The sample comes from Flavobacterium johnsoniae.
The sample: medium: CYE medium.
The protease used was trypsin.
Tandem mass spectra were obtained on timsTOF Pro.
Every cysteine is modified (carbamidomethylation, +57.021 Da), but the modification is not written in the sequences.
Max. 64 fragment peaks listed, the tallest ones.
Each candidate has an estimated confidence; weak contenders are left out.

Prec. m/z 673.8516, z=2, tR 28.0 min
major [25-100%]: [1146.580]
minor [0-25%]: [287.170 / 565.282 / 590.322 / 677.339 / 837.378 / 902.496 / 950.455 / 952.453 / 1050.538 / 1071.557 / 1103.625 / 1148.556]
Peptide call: SIPVICSAKDEK
Confidence: 0.99
Modified residues: only the fixed ones | Theoretical neutral mass: 1345.6912 Da | Error: -1.9 ppm | Share of listed intensity explained: 86% | Cleavages seen: 6 of 11 | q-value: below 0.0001 | Protein's organism: Flavobacterium johnsoniae | Measured neutral mass: 1345.689 Da | Residues whose order the peaks leave open: S1-I2, P3-V4, A8-D10, E11-K12
Identified fragments: y(10) = 1146.580; internal-SAK = 287.170; y(5) = 590.322; y(10)-NH3++ = 565.282; y(6) = 677.339; b(10) = 1071.557; y(8) = 950.455; y(7) = 837.378